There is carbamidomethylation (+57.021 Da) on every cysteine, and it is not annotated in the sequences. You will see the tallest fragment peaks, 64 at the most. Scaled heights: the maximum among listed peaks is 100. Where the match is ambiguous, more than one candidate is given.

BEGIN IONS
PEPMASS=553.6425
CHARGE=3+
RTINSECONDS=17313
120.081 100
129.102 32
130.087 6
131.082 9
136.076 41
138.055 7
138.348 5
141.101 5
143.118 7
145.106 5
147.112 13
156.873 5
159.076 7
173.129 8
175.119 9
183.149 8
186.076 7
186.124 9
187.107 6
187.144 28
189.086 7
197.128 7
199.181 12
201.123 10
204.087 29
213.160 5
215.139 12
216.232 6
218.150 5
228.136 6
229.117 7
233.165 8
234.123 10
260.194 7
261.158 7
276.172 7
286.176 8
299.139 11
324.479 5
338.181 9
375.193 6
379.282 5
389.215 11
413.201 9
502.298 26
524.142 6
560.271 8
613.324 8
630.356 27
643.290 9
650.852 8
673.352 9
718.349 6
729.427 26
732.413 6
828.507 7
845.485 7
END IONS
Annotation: immonium F at 120.08, y1-H2O at 129.10, y1-NH3 at 130.09, a2 at 131.08, y1 at 147.11, b2 at 159.08, a3 at 228.14, y3 at 389.22, internal PISD at 413.20, y4 at 502.30, internal PISDF at 560.27, y5-NH3 at 613.32, y5 at 630.36, internal PISDFI at 673.35, b7 at 718.35, y6 at 729.43
Rank 1: ASPISDFIVVQLNQK - 99%
PTMs: none
Monoisotopic mass: 1657.9039 Da
Explained intensity: 45%
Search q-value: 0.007
From protein: Uncharacterized protein (TRIADDRAFT_62513, B3SE08)

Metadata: The sample comes from Trichoplax sp. H2. Sample details: material: whole animals. Protease for the digest: trypsin. Mass spectrometer: Q Exactive. Fragmentation method: HCD.